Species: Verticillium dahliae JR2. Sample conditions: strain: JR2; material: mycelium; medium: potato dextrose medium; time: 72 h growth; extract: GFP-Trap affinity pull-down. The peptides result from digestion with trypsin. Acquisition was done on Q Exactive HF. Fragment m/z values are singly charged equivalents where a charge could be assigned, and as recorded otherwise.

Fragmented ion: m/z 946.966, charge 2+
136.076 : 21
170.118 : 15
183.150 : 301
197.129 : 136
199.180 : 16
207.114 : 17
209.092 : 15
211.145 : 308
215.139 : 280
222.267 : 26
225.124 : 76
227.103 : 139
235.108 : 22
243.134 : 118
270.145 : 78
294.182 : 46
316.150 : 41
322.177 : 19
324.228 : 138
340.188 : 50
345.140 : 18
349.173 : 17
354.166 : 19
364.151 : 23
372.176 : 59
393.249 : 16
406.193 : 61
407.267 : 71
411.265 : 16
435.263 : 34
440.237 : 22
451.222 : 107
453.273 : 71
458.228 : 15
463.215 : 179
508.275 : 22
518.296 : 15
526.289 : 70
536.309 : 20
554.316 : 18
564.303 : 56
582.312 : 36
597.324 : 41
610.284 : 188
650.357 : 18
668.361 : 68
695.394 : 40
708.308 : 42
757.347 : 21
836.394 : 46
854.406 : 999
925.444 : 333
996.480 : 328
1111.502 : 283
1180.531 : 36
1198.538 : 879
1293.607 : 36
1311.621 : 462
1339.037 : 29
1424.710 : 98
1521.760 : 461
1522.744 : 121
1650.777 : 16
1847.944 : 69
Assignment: EIEPLLSDAAPFFGGSDK (prob. 0.99)
Chemical formula: C86H129N19O29
Cleavages seen: 14 of 17
Order not shown by the fragments: E1-I2, S16-K18
What each peak is:
y8+: 854.406
y12+: 1198.538
y13+: 1311.621
y15+: 1521.760
y9+: 925.444
y10+: 996.480
internal PL: 211.145
internal PL-CO: 183.150
y11+: 1111.502
a2+: 215.139
y6+: 610.284
y5+: 463.215
internal EP: 227.103
internal PLL: 324.228
b2+: 243.134
b4-H2O+: 451.222
y14+: 1424.710
b2-H2O+: 225.124
internal IEPL: 453.273
internal PLLSD: 526.289
y4+: 406.193
b3+: 372.176
b5-H2O+: 564.303
internal IEP: 340.188
y8-H2O+: 836.394
internal LSD: 316.150
internal PLLSDA: 597.324
b6+: 695.394
b5+: 582.312
y12-H2O+: 1180.531
y13-H2O+: 1293.607
y7+: 757.347
b3-H2O+: 354.166
internal IEP-H2O: 322.177
a5+: 554.316
internal SDAA: 345.140
y3+: 349.173
internal EP-H2O: 209.092